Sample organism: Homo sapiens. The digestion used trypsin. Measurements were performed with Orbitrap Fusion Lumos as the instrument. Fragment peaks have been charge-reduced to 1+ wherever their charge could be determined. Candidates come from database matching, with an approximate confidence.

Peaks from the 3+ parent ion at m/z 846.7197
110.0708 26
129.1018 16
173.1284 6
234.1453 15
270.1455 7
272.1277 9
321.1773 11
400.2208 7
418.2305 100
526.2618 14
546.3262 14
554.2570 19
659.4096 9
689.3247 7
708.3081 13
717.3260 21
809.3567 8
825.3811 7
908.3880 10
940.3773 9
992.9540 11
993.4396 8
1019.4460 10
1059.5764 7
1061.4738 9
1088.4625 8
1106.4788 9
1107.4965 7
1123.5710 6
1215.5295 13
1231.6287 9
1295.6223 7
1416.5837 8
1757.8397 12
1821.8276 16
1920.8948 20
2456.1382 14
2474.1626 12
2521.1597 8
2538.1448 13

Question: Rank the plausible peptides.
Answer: LSSEHYSSQSHGN[Deamidated]SM[Oxidation]TELKPSSK, probability 98%

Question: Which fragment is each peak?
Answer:
y2	234.1453
y3	321.1773
y4	418.2305
y5	546.3262
y6	659.4096
y10	1123.5710
y12	1295.6223
y17	1821.8276
y18++	992.9540
y19++	1061.4738
b5	554.2570
b6	717.3260
b9	1019.4460
b10	1106.4788
b17++	940.3773
y1-H2O	129.1018
y4-H2O	400.2208
y10-CH4SO	1059.5764
y17-CH4SO	1757.8397
y18-CH4SO	1920.8948
b3-H2O	270.1455
b10-H2O	1088.4625
a2	173.1284
a5	526.2618
a6	689.3247
parent	2538.1448
H immonium	110.0708

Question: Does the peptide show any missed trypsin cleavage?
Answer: Zero missed sites.